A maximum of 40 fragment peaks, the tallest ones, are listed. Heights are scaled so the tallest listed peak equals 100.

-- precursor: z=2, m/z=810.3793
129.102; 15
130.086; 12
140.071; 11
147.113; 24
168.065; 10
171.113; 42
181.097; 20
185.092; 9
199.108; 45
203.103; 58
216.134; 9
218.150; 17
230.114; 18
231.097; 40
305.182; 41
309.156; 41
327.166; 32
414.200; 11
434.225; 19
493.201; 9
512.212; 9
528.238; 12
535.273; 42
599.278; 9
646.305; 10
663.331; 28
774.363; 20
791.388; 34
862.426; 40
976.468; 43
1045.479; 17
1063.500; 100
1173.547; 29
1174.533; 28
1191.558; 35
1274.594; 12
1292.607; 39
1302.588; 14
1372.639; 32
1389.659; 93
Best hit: TEPTQSNAQQTESAK
Conf.: confident, 99%
Not ruled out: none
Molecular formula: C64H106N20O29
Precursor error: +0.4 ppm
Explained intensity: 92%
Cleavages seen: 13 of 14
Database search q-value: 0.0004
Protein match: Glutathione peroxidase (SFRICE_010899, A0A2H1VS44)
Position in protein: 488-502
Residues the ladder does not order: T1-E2
Annotation: y1-H2O at 129.102, y1-NH3 at 130.086, y1 at 147.113, int. PT-CO at 171.113, int. PT-H2O at 181.097, int. PT at 199.108, a2 at 203.103, y2 at 218.150, int. TQ at 230.114, b2 at 231.097, y3 at 305.182, int. PTQ-H2O at 309.156, int. PTQ at 327.166, int. PTQS at 414.200, y4 at 434.225, int. PTQSN at 528.238, y5 at 535.273, int. PTQSNA at 599.278, y6-NH3 at 646.305, y6 at 663.331, y7-NH3 at 774.363, y7 at 791.388, y8 at 862.426, y9 at 976.468, y10 at 1063.500, y11-H2O at 1173.547, y11-NH3 at 1174.533, y11 at 1191.558, y12-H2O at 1274.594, y12 at 1292.607, y13-NH3 at 1372.639, y13 at 1389.659

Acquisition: The study covers Spodoptera frugiperda and Trichoplusia ni. Experimental condition: strain: Sf21; material: cells; extract: tryptic peptides, high pH reversed-phase prefractionated; method: MaxQuant Andromeda peak list, HCD FTMS. The sample was digested using trypsin. Fragment peaks have been charge-reduced to 1+ wherever their charge could be determined.